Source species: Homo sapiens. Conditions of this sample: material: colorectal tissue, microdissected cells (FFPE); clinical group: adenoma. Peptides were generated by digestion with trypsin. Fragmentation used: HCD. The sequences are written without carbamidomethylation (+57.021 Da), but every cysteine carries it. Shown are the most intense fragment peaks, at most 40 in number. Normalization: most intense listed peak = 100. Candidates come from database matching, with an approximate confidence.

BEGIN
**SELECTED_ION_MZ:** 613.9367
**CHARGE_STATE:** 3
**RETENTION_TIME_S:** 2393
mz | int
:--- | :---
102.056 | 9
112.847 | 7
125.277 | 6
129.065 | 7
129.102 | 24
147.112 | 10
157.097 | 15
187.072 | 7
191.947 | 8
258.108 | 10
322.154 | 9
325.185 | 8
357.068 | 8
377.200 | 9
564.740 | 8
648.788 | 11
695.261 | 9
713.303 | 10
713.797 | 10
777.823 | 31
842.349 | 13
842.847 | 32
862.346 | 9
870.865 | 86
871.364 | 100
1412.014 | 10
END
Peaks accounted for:
  147.112 y1
  377.200 y3
  648.788 y10²⁺
  713.303 y11²⁺
  777.823 y12²⁺
  842.349 y13²⁺
  870.865 y14²⁺
  157.097 b2
  862.346 y14-NH3²⁺
  129.102 a2
  187.072 internal-GE
  102.056 imm(E)
  871.364 y14²⁺+i
Assignment: VGEEEECSRQMQTEK (0.99)
Calculated mass: 1838.7775 Da
Precursor mass error: +5.9 ppm
Explained intensity: 72%
Bonds covered: 7 of 14
Protein: Myosin-14 (MYH14, Q7Z406)
Protein's organism: Homo sapiens
Measured neutral mass: 1838.788 Da
Residues the ladder does not order: E6-Q12, T13-E14